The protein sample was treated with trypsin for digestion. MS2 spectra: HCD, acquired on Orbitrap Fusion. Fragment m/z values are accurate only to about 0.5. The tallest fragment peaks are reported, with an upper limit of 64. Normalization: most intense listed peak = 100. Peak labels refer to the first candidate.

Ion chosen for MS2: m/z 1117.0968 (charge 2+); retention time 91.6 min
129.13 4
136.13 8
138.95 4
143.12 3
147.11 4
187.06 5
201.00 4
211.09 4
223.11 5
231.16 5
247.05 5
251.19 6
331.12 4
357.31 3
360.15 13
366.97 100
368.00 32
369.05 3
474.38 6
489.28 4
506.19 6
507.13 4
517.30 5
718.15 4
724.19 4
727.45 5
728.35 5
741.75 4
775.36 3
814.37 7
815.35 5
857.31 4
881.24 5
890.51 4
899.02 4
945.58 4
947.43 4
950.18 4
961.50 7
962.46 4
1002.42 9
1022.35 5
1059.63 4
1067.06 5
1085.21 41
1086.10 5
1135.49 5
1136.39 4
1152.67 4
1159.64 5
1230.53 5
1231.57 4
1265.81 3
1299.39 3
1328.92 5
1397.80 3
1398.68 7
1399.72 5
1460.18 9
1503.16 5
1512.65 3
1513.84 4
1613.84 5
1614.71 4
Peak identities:
- y1-H2O+, 129.13
- y1+, 147.11
- b2+, 247.05
- b3+ or y4+, 360.15
- y5+, 489.28
- b11-NH3+, 1230.53
- b11-NH3+ isotope, 1231.57
- y13+, 1398.68
- y13+ isotope, 1399.72
- y14+, 1512.65
- y15+, 1613.84
- y15+ isotope, 1614.71
Top hit: VM(ox)LLFTNPTDVERLVEGGVK
Confidence: 0.50
Could also be: VM(ox)LLFTNPTDVERIVEGGVK (0.50)
Neutral mass: 2232.179 Da